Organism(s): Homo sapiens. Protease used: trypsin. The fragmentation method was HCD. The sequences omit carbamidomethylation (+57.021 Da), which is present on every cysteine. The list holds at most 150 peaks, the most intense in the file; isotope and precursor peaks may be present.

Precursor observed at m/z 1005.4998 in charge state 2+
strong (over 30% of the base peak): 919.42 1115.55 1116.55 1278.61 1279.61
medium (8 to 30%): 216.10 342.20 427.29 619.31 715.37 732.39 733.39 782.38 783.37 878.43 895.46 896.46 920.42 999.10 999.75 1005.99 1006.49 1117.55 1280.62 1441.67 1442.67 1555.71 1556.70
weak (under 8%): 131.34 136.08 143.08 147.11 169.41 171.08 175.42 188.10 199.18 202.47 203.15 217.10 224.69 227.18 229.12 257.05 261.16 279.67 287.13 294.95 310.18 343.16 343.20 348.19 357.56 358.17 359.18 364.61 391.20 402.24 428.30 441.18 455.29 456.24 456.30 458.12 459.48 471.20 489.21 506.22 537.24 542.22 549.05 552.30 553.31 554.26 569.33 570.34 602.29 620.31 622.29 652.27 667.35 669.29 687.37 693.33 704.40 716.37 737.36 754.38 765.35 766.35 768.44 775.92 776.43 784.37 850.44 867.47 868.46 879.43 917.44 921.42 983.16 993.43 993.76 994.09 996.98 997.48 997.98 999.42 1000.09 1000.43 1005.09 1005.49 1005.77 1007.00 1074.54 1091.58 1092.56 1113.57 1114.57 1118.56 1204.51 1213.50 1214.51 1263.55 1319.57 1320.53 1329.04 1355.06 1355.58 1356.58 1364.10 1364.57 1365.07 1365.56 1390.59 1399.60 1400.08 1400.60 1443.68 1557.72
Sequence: IIDINYYPVPEACLSN(+0.98)K (confidence 0.99)
Modifications: deamidation on N16
Molecular formula: C91H140N20O29S
Calculated monoisotopic mass: 2008.9816 Da
Error: +1.7 ppm
Explained intensity: 64%
Backbone bonds with an ion: 10 of 16
Organism: Homo sapiens
Observed mass: 2008.985 Da
Stretches of unproven order: P8-V9, P10-E11, C13-N16
Peak identities:
* 136.08 = imm Y
* 147.11 = y1
* 199.18 = a2
* 227.18 = b2
* 229.12 = internal ID
* 342.20 = b3
* 343.16 = internal DIN
* 343.20 = b3 M+1
* 391.20 = internal INY
* 427.29 = a4
* 428.30 = a4 M+1
* 441.18 = internal NYY
* 455.29 = b4
* 506.22 = internal DINY
* 552.30 = b5-NH3
* 553.31 = b5-NH3 M+1
* 554.26 = internal INYY
* 569.33 = b5
* 570.34 = b5 M+1
* 622.29 = y5
* 693.33 = y6
* 704.40 = a6
* 715.37 = b6-NH3
* 732.39 = b6
* 733.39 = b6 M+1
* 867.47 = a7
* 878.43 = b7-NH3
* 879.43 = b7-NH3 M+1
* 895.46 = b7
* 896.46 = b7 M+1
* 919.42 = y8
* 920.42 = y8 M+1
* 921.42 = y8 M+2
* 996.98 = precursor-NH3 2+
* 997.48 = precursor-NH3 2+ M+1
* 997.98 = precursor-NH3 2+ M+2
* 1074.54 = b9-NH3
* 1091.58 = b9
* 1115.55 = y10
* 1116.55 = y10 M+1
* 1117.55 = y10 M+2
* 1118.56 = y10 M+3
* 1278.61 = y11
* 1279.61 = y11 M+1
* 1280.62 = y11 M+2
* 1441.67 = y12
* 1442.67 = y12 M+1
* 1555.71 = y13
* 1556.70 = y13 M+1